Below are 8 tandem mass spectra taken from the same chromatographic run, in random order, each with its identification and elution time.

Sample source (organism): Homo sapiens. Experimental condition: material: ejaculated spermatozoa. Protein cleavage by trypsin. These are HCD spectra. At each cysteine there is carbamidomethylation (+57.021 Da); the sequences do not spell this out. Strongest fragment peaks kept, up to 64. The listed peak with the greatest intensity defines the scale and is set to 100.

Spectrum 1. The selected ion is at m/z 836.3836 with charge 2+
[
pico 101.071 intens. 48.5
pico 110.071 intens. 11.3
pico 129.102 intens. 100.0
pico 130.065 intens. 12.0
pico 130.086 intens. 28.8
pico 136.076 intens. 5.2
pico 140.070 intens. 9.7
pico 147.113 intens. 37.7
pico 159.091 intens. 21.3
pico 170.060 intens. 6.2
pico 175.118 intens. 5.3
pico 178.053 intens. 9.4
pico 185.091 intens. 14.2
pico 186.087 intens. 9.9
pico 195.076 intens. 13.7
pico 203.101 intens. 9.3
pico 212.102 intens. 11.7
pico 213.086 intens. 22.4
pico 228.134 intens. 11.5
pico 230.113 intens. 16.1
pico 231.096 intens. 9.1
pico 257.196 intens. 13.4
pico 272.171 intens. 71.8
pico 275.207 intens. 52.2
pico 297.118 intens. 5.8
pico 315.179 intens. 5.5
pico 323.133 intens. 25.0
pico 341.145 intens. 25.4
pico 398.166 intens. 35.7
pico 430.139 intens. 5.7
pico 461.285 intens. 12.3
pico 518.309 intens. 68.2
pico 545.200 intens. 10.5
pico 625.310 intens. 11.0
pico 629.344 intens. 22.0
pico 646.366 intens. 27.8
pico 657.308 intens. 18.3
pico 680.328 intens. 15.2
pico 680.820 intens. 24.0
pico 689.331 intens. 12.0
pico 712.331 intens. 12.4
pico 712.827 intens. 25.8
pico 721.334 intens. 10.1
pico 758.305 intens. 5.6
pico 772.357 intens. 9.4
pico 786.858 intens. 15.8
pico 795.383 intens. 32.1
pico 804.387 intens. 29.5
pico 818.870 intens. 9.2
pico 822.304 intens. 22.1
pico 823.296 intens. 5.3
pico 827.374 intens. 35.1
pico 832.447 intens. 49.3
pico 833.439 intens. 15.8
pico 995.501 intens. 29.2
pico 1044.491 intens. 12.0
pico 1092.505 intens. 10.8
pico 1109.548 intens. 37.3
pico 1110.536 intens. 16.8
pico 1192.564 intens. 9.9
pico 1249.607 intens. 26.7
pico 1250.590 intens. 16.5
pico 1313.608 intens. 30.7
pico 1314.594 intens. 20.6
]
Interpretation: ETQGM(ox)NYWQGWKK
Posterior probability: 0.99
Annotation: {"129.102": "y1-H2O", "518.309": "y4", "275.207": "y2", "832.447": "y6", "101.071": "imm. Q", "147.113": "y1", "1109.548": "y8", "398.166": "b4-H2O", "827.374": "parent-H2O++", "1313.608": "y10", "804.387": "parent-CH4SO++", "995.501": "y7", "130.086": "y1-NH3", "646.366": "y5", "1249.607": "y10-CH4SO", "712.827": "y11-NH3++", "341.145": "b3-H2O", "213.086": "b2-H2O", "822.304": "b7-H2O", "629.344": "y5-NH3", "159.091": "imm. W", "657.308": "y10++", "230.113": "int(TQ)", "257.196": "y2-H2O", "461.285": "y3", "212.102": "int(TQ-H2O)", "625.310": "y10-CH4SO++", "545.200": "b5-H2O", "721.334": "y11++", "186.087": "int(QG)", "203.101": "a2", "231.096": "b2", "315.179": "int(WK)", "823.296": "b7-NH3", "136.076": "imm. Y"}
tR = 39.0 min

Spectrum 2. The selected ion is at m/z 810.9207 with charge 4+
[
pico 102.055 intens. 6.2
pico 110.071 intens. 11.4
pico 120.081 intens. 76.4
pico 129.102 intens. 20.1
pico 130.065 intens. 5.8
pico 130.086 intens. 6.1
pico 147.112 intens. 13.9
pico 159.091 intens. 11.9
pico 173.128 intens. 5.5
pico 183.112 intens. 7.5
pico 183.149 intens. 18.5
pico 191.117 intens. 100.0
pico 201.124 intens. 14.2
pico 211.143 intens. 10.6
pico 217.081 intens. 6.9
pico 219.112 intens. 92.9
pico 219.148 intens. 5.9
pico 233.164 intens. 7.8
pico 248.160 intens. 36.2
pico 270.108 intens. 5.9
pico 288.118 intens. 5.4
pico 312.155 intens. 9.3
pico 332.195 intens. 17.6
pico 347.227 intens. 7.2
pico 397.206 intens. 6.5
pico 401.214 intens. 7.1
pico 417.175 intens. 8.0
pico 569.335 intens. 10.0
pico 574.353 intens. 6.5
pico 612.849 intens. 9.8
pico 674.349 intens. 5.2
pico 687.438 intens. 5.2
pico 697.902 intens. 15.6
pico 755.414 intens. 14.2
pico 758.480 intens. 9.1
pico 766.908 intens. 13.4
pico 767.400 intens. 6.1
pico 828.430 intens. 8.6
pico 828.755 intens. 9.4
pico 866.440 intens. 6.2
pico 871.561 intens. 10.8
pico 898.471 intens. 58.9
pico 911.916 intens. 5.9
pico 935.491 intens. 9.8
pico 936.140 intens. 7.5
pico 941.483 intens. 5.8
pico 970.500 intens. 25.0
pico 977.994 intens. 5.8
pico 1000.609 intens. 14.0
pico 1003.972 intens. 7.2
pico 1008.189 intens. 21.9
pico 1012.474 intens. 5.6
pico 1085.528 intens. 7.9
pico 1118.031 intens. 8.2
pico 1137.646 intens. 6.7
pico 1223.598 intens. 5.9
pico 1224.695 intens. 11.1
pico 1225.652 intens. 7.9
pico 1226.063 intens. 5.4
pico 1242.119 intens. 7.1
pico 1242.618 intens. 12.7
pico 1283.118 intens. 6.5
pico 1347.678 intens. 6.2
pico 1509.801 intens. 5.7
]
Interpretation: AFLSEPIGEKDVCWVDGISHELAINLVTK
Posterior probability: 0.99
Annotation: {"191.117": "a2", "219.112": "b2", "120.081": "imm. F", "898.471": "y24+++", "248.160": "y2", "970.500": "y26+++", "1008.189": "y27+++", "129.102": "y1-H2O", "183.149": "int(PI-CO)", "332.195": "b3", "697.902": "y13++", "201.124": "int(LS)", "755.414": "y14++", "1000.609": "y9", "147.112": "y1", "159.091": "imm. W", "110.071": "imm. H", "1224.695": "y11", "871.561": "y8", "211.143": "int(PI)", "569.335": "y10++", "612.849": "y11++", "758.480": "y7", "828.430": "y22+++", "183.112": "int(LS-H2O)", "347.227": "y3", "401.214": "b4-H2O", "217.081": "int(SE)", "1137.646": "y10", "574.353": "y5", "397.206": "int(EPIG)", "102.055": "imm. E", "130.086": "y1-NH3", "977.994": "y17++", "941.483": "y25+++", "173.128": "int(LS-CO)", "687.438": "y6"}
tR = 75.2 min

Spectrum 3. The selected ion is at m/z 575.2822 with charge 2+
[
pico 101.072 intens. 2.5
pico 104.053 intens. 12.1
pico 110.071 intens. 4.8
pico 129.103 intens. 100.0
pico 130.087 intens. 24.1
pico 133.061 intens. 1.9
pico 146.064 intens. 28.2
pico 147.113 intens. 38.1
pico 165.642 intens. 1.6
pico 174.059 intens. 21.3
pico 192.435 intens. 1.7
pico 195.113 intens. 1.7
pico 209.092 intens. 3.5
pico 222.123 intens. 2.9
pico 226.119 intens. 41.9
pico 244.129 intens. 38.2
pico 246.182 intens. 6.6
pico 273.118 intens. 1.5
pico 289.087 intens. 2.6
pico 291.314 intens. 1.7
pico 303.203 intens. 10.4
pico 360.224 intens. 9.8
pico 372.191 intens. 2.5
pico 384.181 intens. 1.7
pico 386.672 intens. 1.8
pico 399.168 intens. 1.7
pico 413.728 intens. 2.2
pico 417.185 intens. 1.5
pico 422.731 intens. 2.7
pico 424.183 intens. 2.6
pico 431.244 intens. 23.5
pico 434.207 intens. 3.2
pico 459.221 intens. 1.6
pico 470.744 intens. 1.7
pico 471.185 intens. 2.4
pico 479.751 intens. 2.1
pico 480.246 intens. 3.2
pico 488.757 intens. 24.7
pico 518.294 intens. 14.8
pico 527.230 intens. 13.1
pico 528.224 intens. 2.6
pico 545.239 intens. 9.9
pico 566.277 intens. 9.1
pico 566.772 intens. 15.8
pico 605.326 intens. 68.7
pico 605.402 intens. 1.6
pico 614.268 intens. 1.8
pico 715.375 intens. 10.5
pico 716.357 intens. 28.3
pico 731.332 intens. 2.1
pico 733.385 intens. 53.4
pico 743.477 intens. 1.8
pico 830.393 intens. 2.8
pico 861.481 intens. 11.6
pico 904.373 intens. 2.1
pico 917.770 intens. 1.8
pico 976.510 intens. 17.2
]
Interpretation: (ac)-MDKQSSAGGVK
Posterior probability: 0.99
Annotation: {"129.103": "y1-H2O", "605.326": "y7", "733.385": "y8", "244.129": "int(DK)", "147.113": "y1", "716.357": "y8-NH3", "146.064": "a1", "488.757": "y10++", "130.087": "y1-NH3", "431.244": "y9++", "174.059": "b1", "976.510": "y10", "566.772": "parent-NH3++", "518.294": "y6", "527.230": "b4-H2O", "104.053": "imm. M", "861.481": "y9", "715.375": "y8-H2O", "303.203": "y3", "545.239": "b4", "360.224": "y4", "566.277": "parent-H2O++", "246.182": "y2", "480.246": "y10-NH3++", "422.731": "y9-NH3++", "289.087": "b2", "424.183": "b8++", "101.072": "imm. Q", "372.191": "int(DKQ)", "479.751": "y10-H2O++", "386.672": "b7-H2O++", "399.168": "b3-H2O", "459.221": "int(DKQS)", "417.185": "b3", "273.118": "int(SAGG)"}
tR = 6.9 min

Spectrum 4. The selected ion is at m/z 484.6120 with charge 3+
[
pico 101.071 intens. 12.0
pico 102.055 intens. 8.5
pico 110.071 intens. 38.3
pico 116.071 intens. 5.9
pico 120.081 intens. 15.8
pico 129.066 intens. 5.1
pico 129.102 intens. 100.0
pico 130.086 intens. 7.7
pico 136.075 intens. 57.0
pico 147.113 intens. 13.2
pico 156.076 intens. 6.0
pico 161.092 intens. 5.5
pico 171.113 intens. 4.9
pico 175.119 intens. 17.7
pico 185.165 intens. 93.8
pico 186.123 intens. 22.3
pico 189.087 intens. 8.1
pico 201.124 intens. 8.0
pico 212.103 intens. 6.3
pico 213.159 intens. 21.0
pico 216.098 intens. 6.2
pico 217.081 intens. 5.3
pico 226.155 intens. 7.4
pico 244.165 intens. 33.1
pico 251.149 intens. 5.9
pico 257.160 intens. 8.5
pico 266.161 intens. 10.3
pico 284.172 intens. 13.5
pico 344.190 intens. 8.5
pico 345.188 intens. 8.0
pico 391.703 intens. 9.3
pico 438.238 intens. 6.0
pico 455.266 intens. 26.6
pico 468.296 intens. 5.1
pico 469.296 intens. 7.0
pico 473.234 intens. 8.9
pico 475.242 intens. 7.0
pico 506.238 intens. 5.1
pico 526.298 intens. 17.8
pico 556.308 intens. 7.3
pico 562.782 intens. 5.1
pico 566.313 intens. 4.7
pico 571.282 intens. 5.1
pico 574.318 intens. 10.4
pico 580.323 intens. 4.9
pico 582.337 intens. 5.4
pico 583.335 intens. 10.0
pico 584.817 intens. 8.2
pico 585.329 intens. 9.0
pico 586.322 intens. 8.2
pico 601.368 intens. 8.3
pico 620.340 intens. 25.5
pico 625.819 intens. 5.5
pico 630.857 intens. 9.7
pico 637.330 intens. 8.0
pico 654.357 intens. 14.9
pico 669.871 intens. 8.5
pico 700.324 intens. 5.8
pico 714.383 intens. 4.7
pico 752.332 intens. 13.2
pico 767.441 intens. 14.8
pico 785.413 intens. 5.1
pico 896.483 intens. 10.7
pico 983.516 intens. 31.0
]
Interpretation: LVAGKSQ(deam)IQAPNPK
Posterior probability: 0.99
Annotation: {"129.102": "y1-H2O", "185.165": "a2", "244.165": "y2", "983.516": "y9", "455.266": "y4", "620.340": "y12++", "213.159": "b2", "526.298": "y5", "654.357": "y6", "767.441": "y7", "147.113": "y1", "101.071": "imm. Q", "896.483": "y8", "257.160": "int(AGK)", "669.871": "y13++", "344.190": "int(AGKS)", "584.817": "y11++", "637.330": "y6-NH3", "130.086": "y1-NH3", "226.155": "b5-H2O++", "556.308": "y10++", "438.238": "y4-NH3"}
tR = 24.2 min

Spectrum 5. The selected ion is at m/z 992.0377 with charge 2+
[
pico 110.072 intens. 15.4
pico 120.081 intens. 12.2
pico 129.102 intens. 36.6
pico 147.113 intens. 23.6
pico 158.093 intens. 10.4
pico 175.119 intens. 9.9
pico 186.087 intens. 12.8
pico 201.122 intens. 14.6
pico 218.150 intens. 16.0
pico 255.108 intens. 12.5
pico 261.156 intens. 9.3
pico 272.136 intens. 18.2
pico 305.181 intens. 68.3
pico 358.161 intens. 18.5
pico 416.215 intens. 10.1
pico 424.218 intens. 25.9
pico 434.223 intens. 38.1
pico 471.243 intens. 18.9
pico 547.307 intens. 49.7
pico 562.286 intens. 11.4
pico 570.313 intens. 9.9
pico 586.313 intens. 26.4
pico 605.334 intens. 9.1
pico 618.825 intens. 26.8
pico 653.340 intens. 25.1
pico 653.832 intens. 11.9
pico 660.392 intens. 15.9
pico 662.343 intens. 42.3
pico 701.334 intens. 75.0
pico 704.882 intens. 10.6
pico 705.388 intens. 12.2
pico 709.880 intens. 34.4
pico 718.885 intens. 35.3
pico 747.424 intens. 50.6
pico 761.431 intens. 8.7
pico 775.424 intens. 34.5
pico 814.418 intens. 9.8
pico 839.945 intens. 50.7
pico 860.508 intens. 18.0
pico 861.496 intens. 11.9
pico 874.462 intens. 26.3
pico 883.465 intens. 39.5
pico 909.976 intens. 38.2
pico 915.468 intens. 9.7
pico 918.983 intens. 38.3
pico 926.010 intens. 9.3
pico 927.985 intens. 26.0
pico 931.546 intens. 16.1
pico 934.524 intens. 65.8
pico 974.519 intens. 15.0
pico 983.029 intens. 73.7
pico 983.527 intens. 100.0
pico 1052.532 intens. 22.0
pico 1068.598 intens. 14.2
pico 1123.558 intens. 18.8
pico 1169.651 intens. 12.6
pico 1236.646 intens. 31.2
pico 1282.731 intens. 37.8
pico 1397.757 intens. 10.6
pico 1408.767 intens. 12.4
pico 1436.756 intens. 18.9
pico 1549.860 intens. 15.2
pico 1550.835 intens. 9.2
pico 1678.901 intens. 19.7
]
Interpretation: DRWKDLTHAISILESAK
Posterior probability: 0.99
Annotation: {"983.527": "parent-NH3++", "701.334": "b5", "983.029": "parent-H2O++", "305.181": "y3", "934.524": "y16++", "839.945": "b14++", "747.424": "y7", "547.307": "y5", "662.343": "b11++", "883.465": "b15++", "918.983": "b16++", "909.976": "b16-H2O++", "434.223": "y4", "1282.731": "y12", "129.102": "y1-H2O", "718.885": "b12++", "775.424": "b13++", "709.880": "b12-H2O++", "1236.646": "b10", "618.825": "b10++", "586.313": "b4", "874.462": "b15-H2O++", "653.340": "b11-H2O++", "147.113": "y1", "1052.532": "b8", "1678.901": "b14", "1436.756": "b12", "1123.558": "b9", "272.136": "b2", "860.508": "y8", "931.546": "y9", "218.150": "y2", "660.392": "y6", "110.072": "imm. H", "1549.860": "b13", "201.122": "y2-NH3", "1068.598": "y10", "1169.651": "y11", "255.108": "b2-NH3", "1408.767": "a12", "653.832": "b11-NH3++", "562.286": "b9++", "1397.757": "y13", "416.215": "y4-H2O", "814.418": "b6", "915.468": "b7", "926.010": "y16-NH3++"}
tR = 65.7 min

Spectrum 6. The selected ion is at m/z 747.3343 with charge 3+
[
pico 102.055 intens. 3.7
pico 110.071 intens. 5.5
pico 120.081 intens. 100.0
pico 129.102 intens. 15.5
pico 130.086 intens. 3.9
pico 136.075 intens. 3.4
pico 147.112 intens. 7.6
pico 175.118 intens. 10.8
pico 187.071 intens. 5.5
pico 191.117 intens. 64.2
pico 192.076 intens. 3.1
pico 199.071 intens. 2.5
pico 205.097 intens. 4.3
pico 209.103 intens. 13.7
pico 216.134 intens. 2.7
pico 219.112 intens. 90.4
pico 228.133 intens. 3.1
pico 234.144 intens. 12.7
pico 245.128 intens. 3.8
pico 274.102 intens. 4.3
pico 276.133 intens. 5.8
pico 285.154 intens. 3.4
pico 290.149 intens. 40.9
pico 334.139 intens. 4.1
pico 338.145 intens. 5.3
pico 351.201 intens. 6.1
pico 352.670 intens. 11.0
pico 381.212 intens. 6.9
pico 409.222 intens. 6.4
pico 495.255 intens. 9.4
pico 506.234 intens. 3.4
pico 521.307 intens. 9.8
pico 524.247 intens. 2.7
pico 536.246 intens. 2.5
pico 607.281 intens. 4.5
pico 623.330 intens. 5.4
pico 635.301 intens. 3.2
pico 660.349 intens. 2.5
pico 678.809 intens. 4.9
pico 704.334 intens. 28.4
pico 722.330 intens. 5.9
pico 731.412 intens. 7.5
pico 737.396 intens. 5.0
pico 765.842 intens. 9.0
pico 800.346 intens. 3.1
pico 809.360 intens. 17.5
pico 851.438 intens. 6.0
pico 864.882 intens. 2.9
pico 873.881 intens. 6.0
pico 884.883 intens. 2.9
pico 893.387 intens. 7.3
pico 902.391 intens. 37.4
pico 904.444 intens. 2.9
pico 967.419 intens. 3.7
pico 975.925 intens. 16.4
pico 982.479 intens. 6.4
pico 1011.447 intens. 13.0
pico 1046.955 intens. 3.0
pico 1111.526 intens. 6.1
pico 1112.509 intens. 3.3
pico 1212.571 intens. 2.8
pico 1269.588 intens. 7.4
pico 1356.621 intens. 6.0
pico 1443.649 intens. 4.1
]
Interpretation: FAAFGESSSSGTEMNNKNFSK
Posterior probability: 0.99
Annotation: {"120.081": "imm. F", "219.112": "b2", "191.117": "a2", "290.149": "b3", "902.391": "y17++", "809.360": "y15++", "975.925": "y18++", "129.102": "y1-H2O", "1011.447": "y19++", "234.144": "y2", "495.255": "y4", "765.842": "y14++", "147.112": "y1", "1269.588": "y11", "893.387": "y17-H2O++", "381.212": "y3", "982.479": "y8", "1111.526": "y9", "1356.621": "y12", "873.881": "y16++", "851.438": "y7", "722.330": "y13++", "276.133": "int(AFG)", "187.071": "int(GE)", "737.396": "y6", "678.809": "y12++", "205.097": "int(FG)", "274.102": "int(GES)", "334.139": "int(FGE)", "1443.649": "y13", "130.086": "y1-NH3", "102.055": "imm. E", "967.419": "y18-NH3++", "635.301": "y11++", "800.346": "y15-H2O++", "1046.955": "y20++", "864.882": "y16-H2O++", "1212.571": "y10", "216.134": "y2-H2O"}
tR = 41.9 min

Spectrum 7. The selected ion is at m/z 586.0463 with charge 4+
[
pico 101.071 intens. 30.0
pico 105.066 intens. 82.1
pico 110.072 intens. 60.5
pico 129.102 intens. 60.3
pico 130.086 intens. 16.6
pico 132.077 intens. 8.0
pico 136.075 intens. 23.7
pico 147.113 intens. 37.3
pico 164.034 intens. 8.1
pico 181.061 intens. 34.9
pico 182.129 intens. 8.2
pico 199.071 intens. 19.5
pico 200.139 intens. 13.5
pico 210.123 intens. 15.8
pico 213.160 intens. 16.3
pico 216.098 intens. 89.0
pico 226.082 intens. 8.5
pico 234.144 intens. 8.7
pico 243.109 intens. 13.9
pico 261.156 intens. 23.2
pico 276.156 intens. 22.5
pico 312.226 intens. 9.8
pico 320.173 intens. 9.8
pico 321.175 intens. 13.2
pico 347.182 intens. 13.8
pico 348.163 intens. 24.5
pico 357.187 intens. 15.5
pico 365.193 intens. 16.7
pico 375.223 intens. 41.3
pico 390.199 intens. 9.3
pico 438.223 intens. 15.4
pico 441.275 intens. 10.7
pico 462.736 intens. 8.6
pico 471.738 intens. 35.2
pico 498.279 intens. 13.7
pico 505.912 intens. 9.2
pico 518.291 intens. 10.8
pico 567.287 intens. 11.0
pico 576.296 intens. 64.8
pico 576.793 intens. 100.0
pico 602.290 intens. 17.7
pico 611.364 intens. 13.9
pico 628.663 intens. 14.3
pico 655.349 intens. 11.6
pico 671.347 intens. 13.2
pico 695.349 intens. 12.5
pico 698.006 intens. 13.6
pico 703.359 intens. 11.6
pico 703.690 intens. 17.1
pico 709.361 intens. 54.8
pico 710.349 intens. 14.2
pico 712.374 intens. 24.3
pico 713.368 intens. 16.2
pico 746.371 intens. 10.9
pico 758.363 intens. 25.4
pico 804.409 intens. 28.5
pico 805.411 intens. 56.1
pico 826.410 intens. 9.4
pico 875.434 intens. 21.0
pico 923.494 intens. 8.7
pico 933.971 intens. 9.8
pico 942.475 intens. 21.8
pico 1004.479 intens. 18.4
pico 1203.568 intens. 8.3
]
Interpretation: SQNQVRIPSQAQEYGHKENK
Posterior probability: 0.99
Annotation: {"216.098": "b2", "110.072": "imm. H", "129.102": "y1-H2O", "709.361": "y18+++", "147.113": "y1", "101.071": "imm. Q", "758.363": "y13++", "712.374": "y6", "136.075": "imm. Y", "261.156": "y2", "875.434": "y7", "199.071": "b2-NH3", "1004.479": "y8", "602.290": "y10++", "130.086": "y1-NH3", "713.368": "b6", "357.187": "b6++", "438.223": "y7++", "628.663": "y16+++", "243.109": "int(QN)", "498.279": "int(NQVR)", "671.347": "y17+++", "695.349": "b6-H2O", "655.349": "y5", "518.291": "y4", "933.971": "y16-NH3++", "390.199": "y3", "505.912": "y13+++", "923.494": "b8", "1203.568": "y10"}
tR = 19.4 min

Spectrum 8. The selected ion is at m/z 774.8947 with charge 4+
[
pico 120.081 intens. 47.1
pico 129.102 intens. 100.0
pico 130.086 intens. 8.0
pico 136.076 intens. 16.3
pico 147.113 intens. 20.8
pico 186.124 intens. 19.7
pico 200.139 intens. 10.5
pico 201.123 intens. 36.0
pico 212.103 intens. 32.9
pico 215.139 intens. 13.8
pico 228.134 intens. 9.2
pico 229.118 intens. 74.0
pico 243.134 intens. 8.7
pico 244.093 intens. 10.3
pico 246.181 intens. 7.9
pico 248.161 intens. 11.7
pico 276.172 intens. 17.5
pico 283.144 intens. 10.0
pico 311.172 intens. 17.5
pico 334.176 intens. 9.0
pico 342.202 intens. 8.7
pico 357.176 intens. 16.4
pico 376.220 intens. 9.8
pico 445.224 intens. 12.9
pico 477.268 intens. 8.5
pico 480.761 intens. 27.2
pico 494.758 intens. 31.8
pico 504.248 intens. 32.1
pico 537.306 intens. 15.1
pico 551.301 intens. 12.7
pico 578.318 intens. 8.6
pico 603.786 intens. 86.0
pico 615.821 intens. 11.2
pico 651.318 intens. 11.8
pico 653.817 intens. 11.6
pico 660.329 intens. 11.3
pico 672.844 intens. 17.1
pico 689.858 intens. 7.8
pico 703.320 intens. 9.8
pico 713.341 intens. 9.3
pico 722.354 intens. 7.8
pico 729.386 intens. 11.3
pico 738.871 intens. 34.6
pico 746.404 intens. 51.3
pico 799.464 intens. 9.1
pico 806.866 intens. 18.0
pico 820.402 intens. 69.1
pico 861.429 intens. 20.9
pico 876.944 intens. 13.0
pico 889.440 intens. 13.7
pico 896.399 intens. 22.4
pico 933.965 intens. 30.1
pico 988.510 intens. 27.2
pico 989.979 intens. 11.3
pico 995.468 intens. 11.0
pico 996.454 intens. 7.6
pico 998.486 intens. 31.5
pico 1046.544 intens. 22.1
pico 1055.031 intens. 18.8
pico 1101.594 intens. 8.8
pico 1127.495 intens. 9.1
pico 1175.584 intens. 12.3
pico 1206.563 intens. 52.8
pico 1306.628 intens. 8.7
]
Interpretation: FKGKSPDEVLENIYGLMEGKDPATTGATK
Posterior probability: 0.99
Annotation: {"129.102": "y1-H2O", "229.118": "int(EV)", "820.402": "y16++", "746.404": "y8", "120.081": "imm. F", "201.123": "int(EV-CO)", "738.871": "y15++", "494.758": "b9++", "998.486": "y19++", "933.965": "y18++", "988.510": "b9", "1046.544": "y11", "861.429": "y9", "147.113": "y1", "186.124": "int(KG)", "1055.031": "y20++", "276.172": "b2", "672.844": "b12++", "357.176": "int(LEN)", "136.076": "imm. Y", "215.139": "int(LE-CO)", "889.440": "b8", "876.944": "y17++", "445.224": "b8++", "551.301": "b10++", "1175.584": "y12", "248.161": "y2", "653.817": "y13++", "729.386": "b13++", "989.979": "y19-NH3++", "615.821": "b11++", "200.139": "int(NI-CO)", "244.093": "int(EN)", "376.220": "y4", "228.134": "int(NI)", "334.176": "int(IYG)", "1101.594": "b10", "1306.628": "y13", "342.202": "int(EVL)", "243.134": "int(LE)", "578.318": "y6", "477.268": "y5", "130.086": "y1-NH3"}
tR = 67.4 min